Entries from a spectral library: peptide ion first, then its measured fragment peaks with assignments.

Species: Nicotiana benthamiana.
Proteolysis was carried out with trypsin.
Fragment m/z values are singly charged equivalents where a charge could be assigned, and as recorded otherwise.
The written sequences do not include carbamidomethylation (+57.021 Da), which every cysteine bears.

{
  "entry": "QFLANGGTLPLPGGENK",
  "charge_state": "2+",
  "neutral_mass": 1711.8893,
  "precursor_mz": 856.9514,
  "masses": [101.071,102.055,114.128,120.081,129.102,130.065,130.086,136.076,147.113,159.092,218.150,231.113,243.134,248.139,258.124,261.155,276.134,279.097,289.187,348.119,371.207,372.192,389.218,403.228,443.229,516.314,557.272,579.289,583.283,584.267,601.294,614.292,663.383,664.342,754.351,774.414,779.368,788.409,791.441,807.399,811.431,863.441,878.436,878.473,884.460,906.468,920.484,924.515,991.523,1019.550,1074.521,1082.585,1091.548,1094.599,1120.565,1139.606,1147.592,1159.574,1220.591,1253.648,1324.686,1437.770,1677.865,1694.885],
  "heights": [0.06,0.06,0.16,0.07,0.08,0.08,0.06,0.26,0.13,0.05,0.06,0.08,0.04,0.16,0.06,0.05,0.20,0.07,0.05,0.04,0.05,0.17,0.21,0.18,0.06,0.10,0.05,0.08,0.06,0.05,1.00,0.07,0.16,0.04,0.05,0.05,0.15,0.13,0.09,0.39,0.59,0.08,0.32,0.05,0.06,0.23,0.06,0.09,0.08,0.04,0.05,0.08,0.17,0.05,0.05,0.17,0.04,0.19,0.11,0.16,0.14,0.09,0.06,0.18],
  "ion": ["a1+","imm E","","imm F","y1-H2O+","","y1-NH3+","","y1+","","","","","a2+","b2-H2O+","y2+","b2+","","","","b3-H2O+","b3-NH3+","b3+","","b4-NH3+","","b5-NH3+","","y6-H2O+","y6-NH3+","y6+","b6-NH3+","","","","","","","","","y8+","","","","b9-H2O+","","","y9+","","","","y11+","","b11-H2O+","","y12+","","","","y13+","y14+","y15+","",""]
}
Estimated confidence: 0.99

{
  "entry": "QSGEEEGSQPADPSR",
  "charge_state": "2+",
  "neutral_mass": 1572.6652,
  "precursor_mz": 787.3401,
  "masses": [101.071,102.055,111.044,126.055,170.092,171.076,175.119,187.071,188.103,198.087,199.071,213.523,213.530,216.098,241.082,255.109,256.093,259.092,262.151,273.119,274.103,298.103,316.114,341.193,342.177,357.140,359.204,367.124,384.151,385.135,402.162,403.146,409.135,474.231,496.167,513.194,514.178,531.204,625.212,642.238,642.321,643.219,660.248,682.231,699.259,700.241,751.252,753.352,770.379,821.326,857.412,896.337,914.348,914.433,932.359,1025.466,1043.475,1154.505,1172.517,1197.466,1358.581,1445.615,1537.645,1555.662],
  "heights": [0.03,0.03,0.04,0.02,0.02,0.04,0.06,0.20,0.05,0.04,0.02,0.04,0.05,0.11,0.03,0.02,0.02,0.07,0.02,0.02,0.03,0.08,0.10,0.01,0.02,0.02,1.00,0.03,0.08,0.15,0.06,0.02,0.02,0.08,0.04,0.07,0.09,0.03,0.02,0.04,0.84,0.04,0.02,0.02,0.02,0.02,0.02,0.03,0.09,0.02,0.10,0.01,0.02,0.41,0.01,0.02,0.22,0.01,0.14,0.13,0.12,0.02,0.02,0.27],
  "ion": ["a1+","imm E","","","","","y1+","GE internal","a2+","b2-H2O+","b2-NH3+","","","b2+","EE-H2O internal","b3-H2O+","b3-NH3+","EE internal","y2+","b3+","SGE internal","GEE-H2O internal","GEE internal","y3-H2O+","y3-NH3+","","y3+","","b4-H2O+","b4-NH3+","b4+","SGEE internal","","y4+","","b5-H2O+","b5-NH3+","b5+","","b6-H2O+","y6+","b6-NH3+","b6+","","b7-H2O+","b7-NH3+","","y7-NH3+","y7+","","y8+","","b9-H2O+","y9+","b9+","y10-H2O+","y10+","y11-H2O+","y11+","b12-H2O+","y13+","y14+","",""]
}
Estimated confidence: 0.99

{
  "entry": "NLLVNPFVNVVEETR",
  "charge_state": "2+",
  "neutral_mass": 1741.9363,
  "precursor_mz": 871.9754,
  "masses": [101.071,102.055,110.072,120.081,123.081,129.102,130.065,130.086,133.076,136.076,147.113,159.092,169.086,175.119,183.113,185.129,185.165,199.181,200.139,201.124,213.093,213.160,215.139,227.176,228.134,239.114,258.108,276.167,280.129,313.223,323.208,324.192,327.203,341.218,353.182,405.210,440.287,516.290,534.251,537.304,595.284,629.374,633.321,685.379,732.389,758.415,776.442,779.369,811.505,812.506,846.432,855.400,863.474,878.438,945.500,992.518,1061.600,1092.568,1132.637,1189.622,1303.665,1399.700,1402.734,1515.817],
  "heights": [0.04,0.05,0.07,0.21,0.05,0.08,0.05,0.04,0.04,0.08,0.07,0.04,0.02,0.09,0.03,0.04,0.04,0.04,0.28,0.03,0.12,0.06,0.03,0.05,0.47,0.06,0.02,0.06,0.03,0.11,0.03,0.03,0.06,0.68,0.03,0.03,0.10,0.04,0.05,0.03,0.08,0.06,0.07,0.03,0.02,0.03,0.03,0.06,0.03,0.03,0.20,0.03,0.08,0.10,0.11,0.04,0.05,0.05,0.03,1.00,0.68,0.05,0.36,0.06],
  "ion": ["","imm E","","imm F","","","","","","","","","","y1+","","","LV-CO internal","LL-CO internal","a2+","","","LV internal","","LL internal","b2+","","","y2+","","a3+","b3-H2O+","b3-NH3+","LVN internal","b3+","","y3+","b4+","","y4+","b5-NH3+","","","y5+","","y6+","y13++","","","","","y7+","","","","y8+","","","y9+","","y10+","y11+","","y12+","y13+"]
}
Estimated confidence: 0.99

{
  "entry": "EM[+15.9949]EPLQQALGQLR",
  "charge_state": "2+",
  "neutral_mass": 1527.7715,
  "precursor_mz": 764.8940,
  "masses": [101.071,102.055,110.072,114.128,120.081,123.081,129.102,130.065,130.086,133.076,136.076,147.113,159.092,167.081,169.086,170.060,175.087,175.119,183.149,185.092,195.076,196.061,199.181,201.123,211.144,213.087,228.134,242.150,259.075,277.085,288.203,324.119,331.176,339.203,342.129,388.117,404.160,406.128,416.261,421.172,447.256,450.234,467.261,473.283,485.170,570.260,586.367,598.255,615.301,633.336,657.405,673.261,690.358,768.437,777.389,785.463,828.461,896.495,913.521,925.408,1026.606,1106.632,1123.658,1252.701],
  "heights": [0.05,0.05,0.04,0.04,0.09,0.04,0.10,0.39,0.05,0.05,0.11,0.10,0.11,0.07,0.04,0.05,0.03,0.14,0.13,0.04,0.10,0.09,0.04,0.04,0.08,0.07,0.08,0.05,0.43,0.21,0.10,0.12,0.07,0.19,0.03,0.15,0.04,0.10,0.05,0.04,0.11,0.04,0.05,0.43,0.19,0.06,0.24,0.08,0.08,0.03,0.40,0.07,0.06,0.04,0.12,0.47,0.03,0.08,0.35,0.05,0.09,0.10,1.00,0.15],
  "ion": ["imm Q","a1+","","","","","","","","","","","","","","","","y1+","PL-CO internal","","","","","","PL internal","b2-CH4SO+","","LQ internal","b2-H2O+","b2+","y2+","","","PLQ internal","b3-CH4SO+","b3-H2O+","","b3+","y3+","","","","PLQQ internal","y4+","b4-H2O+","","y5+","b5-H2O+","","","y6+","","","y7-NH3+","","y7+","","y8-NH3+","y8+","b8-H2O+","y9+","y10-NH3+","y10+","y11+"]
}
Estimated confidence: 0.99